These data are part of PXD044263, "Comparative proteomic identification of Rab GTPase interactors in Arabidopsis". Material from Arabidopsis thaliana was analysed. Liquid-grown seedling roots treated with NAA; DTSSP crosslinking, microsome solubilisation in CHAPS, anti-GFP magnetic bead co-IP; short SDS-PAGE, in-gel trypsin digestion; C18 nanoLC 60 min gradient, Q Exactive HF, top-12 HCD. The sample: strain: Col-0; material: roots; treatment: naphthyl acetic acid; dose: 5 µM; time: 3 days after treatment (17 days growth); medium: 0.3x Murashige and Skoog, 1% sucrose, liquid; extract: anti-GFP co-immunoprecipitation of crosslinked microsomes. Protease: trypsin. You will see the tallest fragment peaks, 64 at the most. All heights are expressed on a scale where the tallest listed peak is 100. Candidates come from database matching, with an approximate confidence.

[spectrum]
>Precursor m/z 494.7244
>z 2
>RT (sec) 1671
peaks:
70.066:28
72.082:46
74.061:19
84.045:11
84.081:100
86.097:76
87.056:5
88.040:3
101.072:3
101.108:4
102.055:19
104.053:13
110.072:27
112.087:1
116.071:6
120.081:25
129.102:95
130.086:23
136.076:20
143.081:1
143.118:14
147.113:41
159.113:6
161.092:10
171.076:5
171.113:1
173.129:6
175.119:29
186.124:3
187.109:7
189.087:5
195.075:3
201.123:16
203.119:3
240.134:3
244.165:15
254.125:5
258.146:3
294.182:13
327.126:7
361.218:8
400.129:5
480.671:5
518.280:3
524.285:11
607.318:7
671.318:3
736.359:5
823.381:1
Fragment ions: 72.082 -> immonium V, 74.061 -> a1, 84.045 -> immonium E-H2O, 102.055 -> immonium E, 104.053 -> immonium M, 112.087 -> immonium R-NH3, 136.076 -> immonium Y, 161.092 -> a2, 171.076 -> b2-H2O, 175.119 -> y1, 189.087 -> b2, 361.218 -> y3, 524.285 -> y4, 607.318 -> y5-CH4SO, 671.318 -> y5, 736.359 -> y6-CH4SO
Assignment: TSEM(+15.99)YSVR (secure)
Chemical formula: C40H65N11O16S; Bond coverage: 5 of 7; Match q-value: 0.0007; Measured neutral mass: 987.434 Da